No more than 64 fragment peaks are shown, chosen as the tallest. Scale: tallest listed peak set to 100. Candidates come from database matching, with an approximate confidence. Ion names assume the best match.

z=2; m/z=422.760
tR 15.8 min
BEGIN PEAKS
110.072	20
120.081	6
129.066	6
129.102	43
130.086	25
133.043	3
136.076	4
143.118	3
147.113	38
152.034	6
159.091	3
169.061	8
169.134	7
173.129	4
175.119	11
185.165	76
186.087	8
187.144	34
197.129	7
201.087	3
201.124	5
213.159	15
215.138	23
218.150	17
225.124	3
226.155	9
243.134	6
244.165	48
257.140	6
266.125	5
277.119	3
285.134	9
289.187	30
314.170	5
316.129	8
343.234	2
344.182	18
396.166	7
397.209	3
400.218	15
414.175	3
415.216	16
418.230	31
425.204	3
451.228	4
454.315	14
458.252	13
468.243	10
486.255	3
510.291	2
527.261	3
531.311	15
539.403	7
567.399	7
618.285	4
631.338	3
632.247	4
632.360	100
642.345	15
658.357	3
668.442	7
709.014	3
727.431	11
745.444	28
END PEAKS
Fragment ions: 129.102 -> y1-H2O; 130.086 -> y1-NH3; 147.113 -> y1; 185.165 -> a2; 187.144 -> int(LT-CO); 197.129 -> int(LT-H2O); 201.087 -> int(EA); 201.124 -> y2-NH3; 213.159 -> b2; 215.138 -> int(LT); 218.150 -> y2; 225.124 -> int(IE-H2O); 243.134 -> int(IE); 289.187 -> y3; 314.170 -> int(IEA); 344.182 -> int(TIE); 400.218 -> y4-H2O; 415.216 -> int(TIEA); 418.230 -> y4; 531.311 -> y5; 632.360 -> y6; 727.431 -> y7-H2O; 745.444 -> y7
Likeliest peptide: VLTIEAAK, 99%
Modifications: none
Matched intensity: 66%
Protein: Transaldolase (LOC413867, A0A7M7GSI8)
Residues: 303-310
Taxon: Apis mellifera
Residues whose order the peaks leave open: none

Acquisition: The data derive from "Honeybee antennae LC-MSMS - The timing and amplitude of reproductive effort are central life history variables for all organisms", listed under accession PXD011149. The sample comes from Apis mellifera. Proteins were proteolysed with trypsin. The experiment used Q Exactive as its mass spectrometer.